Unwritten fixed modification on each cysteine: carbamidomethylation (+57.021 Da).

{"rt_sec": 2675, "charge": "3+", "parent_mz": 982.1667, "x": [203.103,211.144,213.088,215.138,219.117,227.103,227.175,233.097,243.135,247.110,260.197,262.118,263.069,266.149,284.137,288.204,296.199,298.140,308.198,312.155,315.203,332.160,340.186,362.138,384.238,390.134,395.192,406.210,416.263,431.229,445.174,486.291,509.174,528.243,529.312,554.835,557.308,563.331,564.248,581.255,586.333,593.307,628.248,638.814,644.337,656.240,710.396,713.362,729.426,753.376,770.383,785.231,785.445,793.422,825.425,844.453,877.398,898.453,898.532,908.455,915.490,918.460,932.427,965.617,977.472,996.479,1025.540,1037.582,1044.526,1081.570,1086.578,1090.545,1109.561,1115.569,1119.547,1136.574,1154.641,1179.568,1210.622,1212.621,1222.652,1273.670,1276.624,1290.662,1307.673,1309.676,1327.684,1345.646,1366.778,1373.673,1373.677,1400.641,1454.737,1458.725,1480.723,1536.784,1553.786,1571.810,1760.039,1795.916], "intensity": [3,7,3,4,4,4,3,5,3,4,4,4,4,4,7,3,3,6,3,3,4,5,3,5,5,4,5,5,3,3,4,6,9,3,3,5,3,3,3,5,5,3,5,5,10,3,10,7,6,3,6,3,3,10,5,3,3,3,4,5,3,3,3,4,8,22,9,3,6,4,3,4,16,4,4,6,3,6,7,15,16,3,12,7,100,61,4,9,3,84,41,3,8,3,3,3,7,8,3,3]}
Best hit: YSVPPIGGYQGPELLPPAEADSIASM(ox)LR, 90%
Modifications: oxidation on M26 | Chemical formula: C132H206N32O42S | Intensity explained: 36% | Source protein: Gamma-tubulin complex component (LOC112291931, A0A2K1JIM5) | Residues whose order the peaks leave open: Y1-G11, P12-E13, A18-A20, S22-I23, A24-M26, L27-R28
Matched peaks:
288.204	y2+
593.307	y5+
793.422	y7+
908.455	y8+
1179.568	y11+
1276.624	y12+
638.814	y12++
1373.673	y13+
1119.547	b11+
1345.646	b13+
1458.725	b14+
1571.810	b15+
529.312	y5-CH4SO+
729.426	y7-CH4SO+
844.453	y8-CH4SO+
915.490	y9-CH4SO+
1044.526	y10-CH4SO+
1115.569	y11-CH4SO+
1212.621	y12-CH4SO+
1309.676	y13-CH4SO+
332.160	b3-H2O+
266.149	PPA internal
298.140	PAE internal
308.198	PPI internal
340.186	PEL internal
395.192	PPAE internal
581.255	PPAEAD internal
Probably mixed in: M(ox)VDM(ox)FPGQSIDFFGALR/2 at m/z 981.96, with b2+ 247.110, b3+ 362.138, y4+ 416.263, b4+ 509.174, y5+ 563.331, b5+ 656.240, y6+ 710.396, y7+ 825.425, y9+ 1025.540, y11+ 1210.622, y12+ 1307.673, y13+ 1454.737

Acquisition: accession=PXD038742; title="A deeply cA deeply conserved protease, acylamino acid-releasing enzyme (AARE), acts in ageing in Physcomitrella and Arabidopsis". The study examines the role of acylamino acid-releasing enzymes (AARE), proteases acting on oxidized proteins, in plant ageing in the moss Physcomitrella and in Arabidopsis. Proteomics here covers immunoprecipitations of Citrine-tagged PpAARE isoforms from Physcomitrella protonema to identify the tagged protein and its interaction partners, including other AARE isoforms. Protonema extracts; anti-GFP (GFP-Trap) immunoprecipitation of Citrine-tagged AARE; SDS-PAGE band excision or on-bead trypsin digestion, C18 StageTips; nanoLC-MS/MS on Orbitrap Q Exactive Plus; Mascot and MaxQuant label-free quantification. Conditions of this sample: organism: Physcomitrella patens. Protein cleavage by trypsin.